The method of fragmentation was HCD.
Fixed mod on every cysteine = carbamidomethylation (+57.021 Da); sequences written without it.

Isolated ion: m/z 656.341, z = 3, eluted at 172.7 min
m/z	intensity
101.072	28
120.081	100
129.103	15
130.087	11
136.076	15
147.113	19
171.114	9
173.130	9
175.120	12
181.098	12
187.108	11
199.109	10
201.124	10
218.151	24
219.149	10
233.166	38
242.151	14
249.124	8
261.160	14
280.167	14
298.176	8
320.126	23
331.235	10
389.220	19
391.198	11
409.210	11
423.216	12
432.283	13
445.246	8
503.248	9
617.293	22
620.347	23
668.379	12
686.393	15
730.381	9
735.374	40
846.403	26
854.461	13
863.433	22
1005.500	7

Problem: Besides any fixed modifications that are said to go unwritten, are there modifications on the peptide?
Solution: None.

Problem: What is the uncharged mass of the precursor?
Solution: (m/z − 1.00728) × 3 = 1966.001 Da.

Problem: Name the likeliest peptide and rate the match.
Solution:
1. FIQPTVFGDVQDGMTIAK	almost certain

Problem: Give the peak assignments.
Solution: 147.113 -> y1, 218.151 -> y2, 331.235 -> y3, 432.283 -> y4, 620.347 -> y6, 735.374 -> y7, 863.433 -> y8, 261.160 -> b2, 389.220 -> b3, 686.393 -> b6, 1005.500 -> b9, 129.103 -> y1-H2O, 130.087 -> y1-NH3, 201.124 -> y2-NH3, 846.403 -> y8-NH3, 423.216 -> y8-H2O++, 668.379 -> b6-H2O, 233.166 -> a2, 171.114 -> PT-CO internal, 181.098 -> PT-H2O internal, 199.109 -> PT internal, 242.151 -> IQ internal, 280.167 -> PTV-H2O internal, 298.176 -> PTV internal, 320.126 -> FGD internal, 445.246 -> PTVF internal, 617.293 -> PTVFGD internal, 101.072 -> Imm-Q, 120.081 -> Imm-F